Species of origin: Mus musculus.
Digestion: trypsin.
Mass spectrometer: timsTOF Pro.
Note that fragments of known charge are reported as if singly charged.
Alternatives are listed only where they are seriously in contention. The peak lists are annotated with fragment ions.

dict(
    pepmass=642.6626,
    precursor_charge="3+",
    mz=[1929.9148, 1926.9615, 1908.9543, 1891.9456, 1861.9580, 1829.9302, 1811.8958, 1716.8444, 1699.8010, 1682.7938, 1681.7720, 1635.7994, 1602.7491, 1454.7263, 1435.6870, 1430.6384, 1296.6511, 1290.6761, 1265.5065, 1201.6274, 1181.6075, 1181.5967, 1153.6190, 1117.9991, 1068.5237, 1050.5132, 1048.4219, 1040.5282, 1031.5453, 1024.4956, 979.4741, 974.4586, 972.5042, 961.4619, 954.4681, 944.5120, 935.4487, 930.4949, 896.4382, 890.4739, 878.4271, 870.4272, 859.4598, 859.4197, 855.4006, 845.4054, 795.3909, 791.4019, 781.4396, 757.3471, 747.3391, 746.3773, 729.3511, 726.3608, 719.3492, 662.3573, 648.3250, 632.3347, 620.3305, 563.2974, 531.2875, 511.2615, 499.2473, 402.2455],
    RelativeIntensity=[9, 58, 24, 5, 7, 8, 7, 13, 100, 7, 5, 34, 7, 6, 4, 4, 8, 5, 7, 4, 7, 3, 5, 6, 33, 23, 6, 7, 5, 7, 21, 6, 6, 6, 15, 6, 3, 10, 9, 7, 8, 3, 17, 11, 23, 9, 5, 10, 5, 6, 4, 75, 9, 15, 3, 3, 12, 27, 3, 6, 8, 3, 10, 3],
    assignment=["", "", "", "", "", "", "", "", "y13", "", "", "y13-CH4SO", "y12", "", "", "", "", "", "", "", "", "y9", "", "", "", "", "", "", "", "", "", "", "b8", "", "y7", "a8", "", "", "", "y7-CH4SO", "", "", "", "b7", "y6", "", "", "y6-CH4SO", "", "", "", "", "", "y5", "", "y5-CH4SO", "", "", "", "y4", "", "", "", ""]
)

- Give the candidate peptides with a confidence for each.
  LLPHM(ox)HNIVEYM(ox)LQR
P(correct): 99%

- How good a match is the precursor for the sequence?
  Error in ppm: +0.4 (calculated m/z 642.6623).

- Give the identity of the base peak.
  That peak, m/z 1699.8010, is y13: the last 13 residues (PHMHNIVEYMLQR), charge 1+.

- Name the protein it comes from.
  Transportin-1 (Tnpo1, Q8BFY9), residues 258 to 272.